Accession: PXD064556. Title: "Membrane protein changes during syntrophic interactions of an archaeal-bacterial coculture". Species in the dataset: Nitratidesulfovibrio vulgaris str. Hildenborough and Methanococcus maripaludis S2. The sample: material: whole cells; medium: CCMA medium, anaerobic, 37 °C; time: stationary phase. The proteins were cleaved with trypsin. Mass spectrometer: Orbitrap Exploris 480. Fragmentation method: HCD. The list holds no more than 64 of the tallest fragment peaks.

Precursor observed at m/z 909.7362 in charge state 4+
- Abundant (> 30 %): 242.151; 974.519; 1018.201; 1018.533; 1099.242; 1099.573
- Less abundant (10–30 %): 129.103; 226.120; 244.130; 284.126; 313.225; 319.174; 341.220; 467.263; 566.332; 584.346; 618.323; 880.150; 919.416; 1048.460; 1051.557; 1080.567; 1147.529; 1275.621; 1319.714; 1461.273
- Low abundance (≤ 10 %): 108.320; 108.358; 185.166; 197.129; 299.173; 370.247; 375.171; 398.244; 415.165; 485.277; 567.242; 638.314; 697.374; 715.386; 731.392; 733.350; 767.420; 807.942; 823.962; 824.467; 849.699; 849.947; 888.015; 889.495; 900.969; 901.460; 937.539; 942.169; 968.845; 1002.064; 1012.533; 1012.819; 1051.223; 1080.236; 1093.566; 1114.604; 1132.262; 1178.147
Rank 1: GALVGSVMPGEPADKAGIKAGDILLKVEGEDIADSGR
Reliability: 0.90
Mods: none; Elemental formula: C156H263N43O54S; Monoisotopic mass: 3634.8876 Da; Precursor error: +7.7 ppm; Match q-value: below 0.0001; Source protein: Probable periplasmic serine endoprotease DegP-like (DVU_1468, Q72C16); Protein positions: 292-328; Order not shown by the fragments: G1-L3, G10-E11, P12-D14, K15-D22, G29-E30, I32-D34, S35-R37
Annotated peaks: y29^3 = 974.519 | y30^3 isotope = 1018.533 | y33^3 isotope = 1099.573 | b3 = 242.151 | y30^3 = 1018.201 | y33^3 = 1099.242 | y32^3 isotope = 1080.567 | y11 = 1147.529 | y9 = 919.416 | y10 = 1048.460 | y31^3 isotope = 1051.557 | y3 = 319.174 | b4 = 341.220 | b7-H2O = 566.332 | y26^2 = 1319.714 | y29^2 = 1461.273 | a4 = 313.225 | y26^3 = 880.150 | DK internal = 244.130 | PGE internal = 284.126 | b6-H2O = 467.263 | y6 = 618.323 | y12 = 1275.621 | b7 = 584.346 | b6 = 485.277 | b8-H2O = 697.374 | y32^3 = 1080.236 | b5 = 398.244 | y15^2 = 807.942 | y12^2 = 638.314 | y34^3 = 1132.262 | b8 = 715.386 | y23^2 = 1178.147 | y7 = 733.350 | MPGE internal = 415.165 | y31^3 = 1051.223 | GSVM internal = 375.171 | y28^3 = 942.169 | a5 = 370.247 | PGEPAD internal = 567.242